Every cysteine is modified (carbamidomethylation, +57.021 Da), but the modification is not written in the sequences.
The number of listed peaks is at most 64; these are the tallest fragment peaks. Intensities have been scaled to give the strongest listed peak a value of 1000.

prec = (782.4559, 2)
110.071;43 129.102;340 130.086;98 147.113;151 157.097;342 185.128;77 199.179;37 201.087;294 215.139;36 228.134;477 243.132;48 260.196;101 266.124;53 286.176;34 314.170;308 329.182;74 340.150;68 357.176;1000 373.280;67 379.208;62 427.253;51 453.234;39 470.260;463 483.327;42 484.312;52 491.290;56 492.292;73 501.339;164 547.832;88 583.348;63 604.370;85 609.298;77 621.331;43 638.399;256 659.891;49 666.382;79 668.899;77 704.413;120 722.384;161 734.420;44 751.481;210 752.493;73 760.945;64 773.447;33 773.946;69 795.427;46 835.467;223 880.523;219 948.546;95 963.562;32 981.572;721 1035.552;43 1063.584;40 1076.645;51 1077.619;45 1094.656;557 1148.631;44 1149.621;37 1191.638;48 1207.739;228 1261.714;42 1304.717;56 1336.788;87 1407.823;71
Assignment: (carb)-IAELLTELHQLIK 99%
Chemical formula: C71H122N18O21; Theoretical neutral mass: 1562.9032 Da; Precursor error: -3.8 ppm; Cleavages seen: 12 of 12; Order not fixed by the main ion series: none
What each peak is: 110.071 immonium H; 129.102 a1; 130.086 y1-NH3; 147.113 y1; 157.097 b1; 201.087 internal AE; 215.139 internal LT; 228.134 b2; 243.132 internal EL; 260.196 y2; 266.124 internal HQ; 314.170 internal AEL; 329.182 a3; 357.176 b3; 373.280 y3; 379.208 internal LHQ; 427.253 internal AELL; 470.260 b4; 483.327 y4-H2O; 484.312 y4-NH3; 491.290 y8++; 492.292 internal LHQL; 501.339 y4; 547.832 y9++; 583.348 b5; 604.370 y10++; 638.399 y5; 659.891 y11-H2O++; 666.382 b6-H2O; 668.899 y11++; 704.413 y12++; 751.481 y6; 773.447 prec-H2O++; 773.946 prec-NH3++; 795.427 b7-H2O; 880.523 y7; 963.562 y8-H2O; 981.572 y8; 1063.584 b9; 1076.645 y9-H2O; 1094.656 y9; 1191.638 b10; 1207.739 y10; 1304.717 b11; 1336.788 y11; 1407.823 y12

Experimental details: Source species: Homo sapiens. The protein sample was treated with trypsin for digestion. Which fragmentation method? HCD.